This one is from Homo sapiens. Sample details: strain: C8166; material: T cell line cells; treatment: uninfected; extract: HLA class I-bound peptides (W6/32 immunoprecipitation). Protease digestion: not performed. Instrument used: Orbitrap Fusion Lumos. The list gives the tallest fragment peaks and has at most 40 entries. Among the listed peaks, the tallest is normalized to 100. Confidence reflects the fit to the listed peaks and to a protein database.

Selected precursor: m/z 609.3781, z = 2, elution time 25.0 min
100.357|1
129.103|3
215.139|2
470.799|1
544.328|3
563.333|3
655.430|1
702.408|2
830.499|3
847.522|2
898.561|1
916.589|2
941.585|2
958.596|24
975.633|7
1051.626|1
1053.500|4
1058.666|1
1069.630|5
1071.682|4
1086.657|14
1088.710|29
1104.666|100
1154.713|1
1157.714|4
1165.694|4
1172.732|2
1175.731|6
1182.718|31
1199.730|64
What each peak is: 563.333 is y4; 847.522 is y6 +KR; 975.633 is y7 +K; 1088.710 is y8 +I; 655.430 is b5; 958.596 is b7 +FR; 1086.657 is b8 +Q; 702.408 is y5-NH3; 830.499 is y6-NH3; 1071.682 is y8-NH3; 941.585 is b7-NH3; 470.799 is b7-H2O++; 1069.630 is b8-NH3; 215.139 is a2; 1058.666 is a8
Peptide call: EIKKRFRQL (very high)
Modifications: none
Molecular formula: C55H96N18O13
Explained intensity: 31%
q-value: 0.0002
Protein match: DnaJ homolog subfamily C member 8 (DNAJC8, O75937)
Location: 72-80